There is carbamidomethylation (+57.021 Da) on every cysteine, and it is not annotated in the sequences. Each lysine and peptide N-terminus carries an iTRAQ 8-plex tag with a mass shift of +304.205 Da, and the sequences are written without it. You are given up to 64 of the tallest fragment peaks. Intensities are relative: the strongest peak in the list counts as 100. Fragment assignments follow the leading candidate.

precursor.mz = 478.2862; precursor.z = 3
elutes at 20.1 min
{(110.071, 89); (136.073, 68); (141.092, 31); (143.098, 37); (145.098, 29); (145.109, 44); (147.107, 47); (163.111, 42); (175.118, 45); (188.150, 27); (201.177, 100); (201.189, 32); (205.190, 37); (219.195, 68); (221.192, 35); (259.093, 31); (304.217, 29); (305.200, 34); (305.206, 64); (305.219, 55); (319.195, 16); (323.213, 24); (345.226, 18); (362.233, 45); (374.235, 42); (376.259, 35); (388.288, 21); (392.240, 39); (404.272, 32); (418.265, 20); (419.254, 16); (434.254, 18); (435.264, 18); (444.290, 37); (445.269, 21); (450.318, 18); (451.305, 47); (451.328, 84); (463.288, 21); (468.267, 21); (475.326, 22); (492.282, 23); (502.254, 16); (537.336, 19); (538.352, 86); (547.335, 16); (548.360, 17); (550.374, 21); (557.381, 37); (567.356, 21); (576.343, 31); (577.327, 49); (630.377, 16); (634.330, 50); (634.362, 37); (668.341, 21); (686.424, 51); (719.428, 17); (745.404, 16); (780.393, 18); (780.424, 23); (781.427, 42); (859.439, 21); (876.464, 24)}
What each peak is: 175.12 is y(1) | 345.23 is y(3) | 444.29 is y(4) | 557.38 is y(5) | 686.42 is y(6) | 362.23 is b(1) | 463.29 is b(2) | 876.46 is b(6) | 445.27 is b(2)-18 | 859.44 is b(6)-17
Assignment: GTGNLELVAVR, probability 0.90
Modified residues: only the fixed ones; Calculated monoisotopic mass: 1431.8352 Da; Intensity explained: 14%; Backbone bonds with an ion: 7 of 10; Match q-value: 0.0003; Neutral mass: 1431.837 Da; Residues the ladder does not order: G3-L5, A9-V10

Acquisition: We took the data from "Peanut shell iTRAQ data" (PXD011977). Sample origin: Arachis hypogaea. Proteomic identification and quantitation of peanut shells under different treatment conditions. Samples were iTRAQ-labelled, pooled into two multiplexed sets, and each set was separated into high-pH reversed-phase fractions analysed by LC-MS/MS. The sample: run type: fraction series; material: shell; extract: high-pH reversed-phase peptide fraction; itraq channels: mixed treatment conditions. The sample was digested using trypsin. Instrument | TripleTOF 5600.